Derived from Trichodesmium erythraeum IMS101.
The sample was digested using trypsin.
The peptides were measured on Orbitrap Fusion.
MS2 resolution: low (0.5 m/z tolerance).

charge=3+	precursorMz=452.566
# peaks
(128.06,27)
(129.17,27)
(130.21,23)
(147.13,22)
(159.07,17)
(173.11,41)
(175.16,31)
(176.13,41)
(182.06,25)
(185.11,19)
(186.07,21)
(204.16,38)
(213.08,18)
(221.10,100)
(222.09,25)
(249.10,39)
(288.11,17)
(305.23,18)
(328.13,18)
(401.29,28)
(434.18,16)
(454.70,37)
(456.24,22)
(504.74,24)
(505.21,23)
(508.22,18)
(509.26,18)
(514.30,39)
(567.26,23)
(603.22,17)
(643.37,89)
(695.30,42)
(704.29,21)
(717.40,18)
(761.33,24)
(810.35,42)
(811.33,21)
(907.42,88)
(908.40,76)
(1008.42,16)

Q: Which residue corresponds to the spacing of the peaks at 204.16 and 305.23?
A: With a residue mass of 101.05, threonine (T) matches the gap of 101.07.

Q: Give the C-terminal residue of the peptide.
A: The residue is lysine (K).

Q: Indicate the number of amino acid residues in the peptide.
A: 12 residues long.

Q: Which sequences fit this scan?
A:
#1 VTFTPDKDFTGK - 99%

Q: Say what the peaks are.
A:
129.17 → y1-H2O
147.13 → y1
173.11 → a2
186.07 → y2-H2O
204.16 → y2
288.11 → y3-NH3
305.23 → y3
434.18 → y4-H2O
454.70 → y8 2+
504.74 → y9 2+
567.26 → y5
695.30 → y6
810.35 → y7
811.33 → y7 isotope
907.42 → y8
1008.42 → y9